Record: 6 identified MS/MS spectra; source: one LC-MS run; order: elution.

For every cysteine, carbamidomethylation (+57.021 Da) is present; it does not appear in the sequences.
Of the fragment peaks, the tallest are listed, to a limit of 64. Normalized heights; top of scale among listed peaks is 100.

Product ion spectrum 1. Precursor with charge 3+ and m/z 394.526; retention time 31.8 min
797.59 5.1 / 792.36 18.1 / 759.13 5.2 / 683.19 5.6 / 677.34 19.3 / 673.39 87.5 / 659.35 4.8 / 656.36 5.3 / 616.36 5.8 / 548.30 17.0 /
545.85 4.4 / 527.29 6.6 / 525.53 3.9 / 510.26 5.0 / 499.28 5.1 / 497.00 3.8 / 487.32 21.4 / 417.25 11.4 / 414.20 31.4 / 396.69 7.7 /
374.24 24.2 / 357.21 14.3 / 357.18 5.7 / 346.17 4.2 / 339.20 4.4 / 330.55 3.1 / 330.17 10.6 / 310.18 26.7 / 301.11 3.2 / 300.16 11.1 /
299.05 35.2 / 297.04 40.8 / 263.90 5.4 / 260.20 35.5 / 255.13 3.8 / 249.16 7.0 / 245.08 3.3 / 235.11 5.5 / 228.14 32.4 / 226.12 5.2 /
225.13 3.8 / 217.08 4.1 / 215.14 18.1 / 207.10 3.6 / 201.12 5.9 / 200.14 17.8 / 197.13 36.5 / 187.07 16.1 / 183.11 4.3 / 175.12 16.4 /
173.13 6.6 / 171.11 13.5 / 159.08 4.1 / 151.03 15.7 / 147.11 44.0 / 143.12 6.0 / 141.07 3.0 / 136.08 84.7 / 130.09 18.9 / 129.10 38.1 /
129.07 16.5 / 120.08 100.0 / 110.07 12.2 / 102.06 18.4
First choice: EIFDEMNKR (98%)
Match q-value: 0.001; Precursor neutral mass: 1180.556 Da; Residues whose order the peaks leave open: E1-F3, N7-K8
Assignments:
y1: 175.12
y3: 417.25
y4: 548.30
y5: 677.34
y6: 792.36
y6²⁺: 396.69
y5-H2O²⁺: 330.17
b2-H2O: 225.13
a1: 102.06
a2: 215.14
immonium F: 120.08

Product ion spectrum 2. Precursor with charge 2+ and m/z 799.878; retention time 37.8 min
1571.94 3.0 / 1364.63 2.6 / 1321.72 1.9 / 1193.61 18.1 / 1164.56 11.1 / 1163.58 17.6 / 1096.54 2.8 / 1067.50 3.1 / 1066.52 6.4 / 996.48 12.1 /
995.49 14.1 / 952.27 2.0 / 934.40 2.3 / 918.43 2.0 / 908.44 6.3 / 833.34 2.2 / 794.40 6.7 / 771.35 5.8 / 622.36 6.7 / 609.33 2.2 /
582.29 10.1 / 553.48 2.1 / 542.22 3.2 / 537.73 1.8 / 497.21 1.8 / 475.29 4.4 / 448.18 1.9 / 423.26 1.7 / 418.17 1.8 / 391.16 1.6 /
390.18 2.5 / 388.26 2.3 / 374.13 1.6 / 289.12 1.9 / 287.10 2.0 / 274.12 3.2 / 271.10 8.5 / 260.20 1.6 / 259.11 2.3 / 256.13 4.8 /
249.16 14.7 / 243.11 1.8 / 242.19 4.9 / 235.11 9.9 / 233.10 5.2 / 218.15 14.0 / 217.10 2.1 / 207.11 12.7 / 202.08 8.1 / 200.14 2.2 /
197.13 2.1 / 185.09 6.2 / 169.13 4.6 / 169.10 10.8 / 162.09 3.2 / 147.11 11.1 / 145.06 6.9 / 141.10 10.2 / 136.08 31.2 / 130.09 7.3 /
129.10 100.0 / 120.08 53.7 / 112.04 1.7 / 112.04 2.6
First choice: FSGGSPASNGDFSGIAK (99%)
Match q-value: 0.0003; Precursor neutral mass: 1597.741 Da; Residues whose order the peaks leave open: F1-S2, G3-S5, G10-D11, G14-I15
Assignments:
y1: 147.11
y2: 218.15
y4: 388.26
y5: 475.29
y6: 622.36
y8: 794.40
y9: 908.44
y10: 995.49
y11: 1066.52
y12: 1163.58
y12²⁺: 582.29
b2: 235.11
y1-H2O: 129.10
y1-NH3: 130.09
y2-H2O: 200.14
b2-H2O: 217.10
b3-H2O: 274.12
b5-H2O: 418.17
a2: 207.11
int. SGG: 202.08
int. SPA: 256.13
int. NGD: 287.10
int. SGGS: 289.12
int. SNGD: 374.13
int. PASNGD: 542.22
immonium F: 120.08

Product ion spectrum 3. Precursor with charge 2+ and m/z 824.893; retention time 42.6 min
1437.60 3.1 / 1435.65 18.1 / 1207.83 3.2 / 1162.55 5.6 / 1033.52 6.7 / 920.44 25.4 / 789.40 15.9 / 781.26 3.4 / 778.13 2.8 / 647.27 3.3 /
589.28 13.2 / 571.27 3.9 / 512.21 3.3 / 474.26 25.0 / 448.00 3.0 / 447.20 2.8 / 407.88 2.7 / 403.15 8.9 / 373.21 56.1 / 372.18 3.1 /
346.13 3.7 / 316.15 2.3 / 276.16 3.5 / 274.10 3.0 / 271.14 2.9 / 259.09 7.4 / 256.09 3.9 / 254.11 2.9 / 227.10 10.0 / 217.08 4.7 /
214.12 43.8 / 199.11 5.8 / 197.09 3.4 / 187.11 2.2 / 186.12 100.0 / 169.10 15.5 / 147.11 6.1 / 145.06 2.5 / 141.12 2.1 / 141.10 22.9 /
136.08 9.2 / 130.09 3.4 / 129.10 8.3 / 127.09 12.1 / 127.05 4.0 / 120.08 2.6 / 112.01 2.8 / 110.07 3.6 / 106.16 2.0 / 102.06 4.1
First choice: NVGSEEIMSIDTPEK (99%)
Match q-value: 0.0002; Precursor neutral mass: 1647.771 Da; Residues whose order the peaks leave open: N1-V2, S4-E5, S9-I10
Assignments:
y1: 147.11
y2: 276.16
y3: 373.21
y4: 474.26
y5: 589.28
y7: 789.40
y8: 920.44
y9: 1033.52
y10: 1162.55
y13: 1435.65
b2: 214.12
b3: 271.14
y1-H2O: 129.10
y1-NH3: 130.09
y5-H2O: 571.27
b2-NH3: 197.09
b3-NH3: 254.11
a2: 186.12
int. GS-H2O: 127.05
int. GS: 145.06
int. TP: 199.11
int. SE: 217.08
int. PE: 227.10
int. GSE-H2O: 256.09
int. EE: 259.09
int. GSE: 274.10
int. SID: 316.15
int. EEI: 372.18
int. GSEE: 403.15
immonium E: 102.06

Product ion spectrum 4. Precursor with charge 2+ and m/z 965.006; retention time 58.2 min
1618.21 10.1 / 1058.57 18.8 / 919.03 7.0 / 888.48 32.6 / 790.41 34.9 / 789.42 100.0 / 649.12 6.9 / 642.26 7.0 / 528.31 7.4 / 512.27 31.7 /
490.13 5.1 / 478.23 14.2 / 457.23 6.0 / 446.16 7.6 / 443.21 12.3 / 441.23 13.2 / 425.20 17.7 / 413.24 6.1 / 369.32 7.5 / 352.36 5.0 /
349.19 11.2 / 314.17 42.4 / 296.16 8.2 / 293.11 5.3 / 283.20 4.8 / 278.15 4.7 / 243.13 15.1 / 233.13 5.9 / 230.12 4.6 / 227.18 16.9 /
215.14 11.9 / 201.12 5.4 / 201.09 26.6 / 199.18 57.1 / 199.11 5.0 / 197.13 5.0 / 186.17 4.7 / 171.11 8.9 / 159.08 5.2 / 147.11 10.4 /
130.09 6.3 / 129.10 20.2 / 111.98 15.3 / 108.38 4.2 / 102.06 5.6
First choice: LIGSDGEQAGIVPTLEAMK (90%)
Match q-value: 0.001; Precursor neutral mass: 1927.997 Da; Residues whose order the peaks leave open: G3-V12, P13-L15
Assignments:
y1: 147.11
y2: 278.15
y3: 349.19
y4: 478.23
y7: 789.42
b2: 227.18
y1-H2O: 129.10
y1-NH3: 130.09
a2: 199.18
int. LEA-H2O: 296.16
int. LEA: 314.17
int. PTLE: 441.23
int. PTLEA: 512.27
immonium E: 102.06

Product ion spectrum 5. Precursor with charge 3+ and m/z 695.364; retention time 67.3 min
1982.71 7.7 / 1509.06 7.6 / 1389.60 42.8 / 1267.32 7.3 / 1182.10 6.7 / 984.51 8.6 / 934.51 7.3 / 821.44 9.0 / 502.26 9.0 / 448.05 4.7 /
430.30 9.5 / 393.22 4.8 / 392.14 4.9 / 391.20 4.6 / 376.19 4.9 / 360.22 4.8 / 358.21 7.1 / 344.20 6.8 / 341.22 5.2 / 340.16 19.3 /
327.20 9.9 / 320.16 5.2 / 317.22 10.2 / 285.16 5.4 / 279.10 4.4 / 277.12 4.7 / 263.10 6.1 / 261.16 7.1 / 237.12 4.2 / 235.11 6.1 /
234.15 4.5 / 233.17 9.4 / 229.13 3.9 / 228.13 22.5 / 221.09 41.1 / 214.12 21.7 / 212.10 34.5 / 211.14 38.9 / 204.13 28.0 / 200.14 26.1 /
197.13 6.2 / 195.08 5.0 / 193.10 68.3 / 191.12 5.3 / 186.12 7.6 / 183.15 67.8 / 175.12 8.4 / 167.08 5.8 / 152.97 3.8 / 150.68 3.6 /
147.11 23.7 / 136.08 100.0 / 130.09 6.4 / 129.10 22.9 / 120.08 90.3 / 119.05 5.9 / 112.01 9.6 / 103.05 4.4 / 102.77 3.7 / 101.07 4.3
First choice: GYVNLIPNQTYDFELLGK (90%)
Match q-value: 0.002; Precursor neutral mass: 2083.070 Da; Residues whose order the peaks leave open: G1-Y2, N4-T10, D12-E14
Assignments:
y1: 147.11
y2: 204.13
y3: 317.22
y4: 430.30
y7: 821.44
y8: 984.51
b2: 221.09
b3: 320.16
y1-H2O: 129.10
y1-NH3: 130.09
y2-H2O: 186.12
a2: 193.10
int. IP-CO: 183.15
int. NL-CO: 200.14
int. IP: 211.14
int. PN: 212.10
int. VN: 214.12
int. NL: 228.13
int. DF-CO: 235.11
int. DF: 263.10
int. FE: 277.12
int. YD: 279.10
int. VNL: 327.20
int. PNQ: 340.16
int. NLI: 341.22
int. DFE: 392.14
immonium Q: 101.07
immonium F: 120.08
immonium Y: 136.08

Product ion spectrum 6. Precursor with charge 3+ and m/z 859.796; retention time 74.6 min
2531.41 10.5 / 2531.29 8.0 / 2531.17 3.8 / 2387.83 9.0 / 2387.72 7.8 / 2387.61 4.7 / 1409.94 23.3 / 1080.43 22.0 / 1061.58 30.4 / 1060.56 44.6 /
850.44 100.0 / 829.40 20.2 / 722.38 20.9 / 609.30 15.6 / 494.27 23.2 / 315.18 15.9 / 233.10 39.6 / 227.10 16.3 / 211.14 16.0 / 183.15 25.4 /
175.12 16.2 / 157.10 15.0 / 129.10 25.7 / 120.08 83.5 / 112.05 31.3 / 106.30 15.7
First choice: TMITKPEVFLLDEPLGALDAFTR (90%)
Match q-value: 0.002; Precursor neutral mass: 2576.366 Da; Residues whose order the peaks leave open: T1-M2, I3-L15, G16-A17, A20-T22
Assignments:
y1: 175.12
y4: 494.27
y5: 609.30
y6: 722.38
y8: 850.44
b2: 233.10
int. PL-CO: 183.15
int. PL: 211.14
int. PE: 227.10
immonium F: 120.08

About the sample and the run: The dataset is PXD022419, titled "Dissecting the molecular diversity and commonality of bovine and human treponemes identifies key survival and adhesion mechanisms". The sample: organism: Treponema pedis; material: cell pellet. The proteins underwent trypsin digestion. Analysis was carried out on Q Exactive.